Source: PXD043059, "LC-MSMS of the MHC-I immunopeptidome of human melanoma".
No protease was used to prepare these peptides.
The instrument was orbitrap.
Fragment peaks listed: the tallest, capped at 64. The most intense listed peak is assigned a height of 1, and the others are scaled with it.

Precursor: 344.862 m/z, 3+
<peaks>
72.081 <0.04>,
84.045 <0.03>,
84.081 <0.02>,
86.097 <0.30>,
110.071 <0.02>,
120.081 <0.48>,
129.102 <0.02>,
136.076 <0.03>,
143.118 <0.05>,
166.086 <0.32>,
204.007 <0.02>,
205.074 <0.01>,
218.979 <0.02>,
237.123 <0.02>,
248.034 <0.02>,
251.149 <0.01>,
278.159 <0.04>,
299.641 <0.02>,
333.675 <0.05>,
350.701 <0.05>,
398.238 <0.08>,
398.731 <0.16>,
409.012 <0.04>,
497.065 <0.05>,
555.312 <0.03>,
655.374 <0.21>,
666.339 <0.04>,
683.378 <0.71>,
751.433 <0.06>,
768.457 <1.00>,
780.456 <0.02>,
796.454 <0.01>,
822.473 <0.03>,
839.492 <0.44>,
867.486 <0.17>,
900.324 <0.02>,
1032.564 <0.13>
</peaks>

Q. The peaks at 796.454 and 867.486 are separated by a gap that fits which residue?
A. For a gap of 71.032, the match is alanine (A), with residue mass 71.037.

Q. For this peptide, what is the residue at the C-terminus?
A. That is phenylalanine (F).

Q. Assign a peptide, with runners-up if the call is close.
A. {"RQGRGQIAF": "high, 99%"}

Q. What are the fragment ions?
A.
84.045: Imm-Q-NH3
86.097: Imm-L/I
120.081: Imm-F
166.086: y1
237.123: y2
278.159: b5²⁺
333.675: b6-NH3²⁺
398.731: b7²⁺
555.312: b5
666.339: b6-NH3
768.457: a7
796.454: b7
839.492: a8
867.486: b8
1032.564: precursor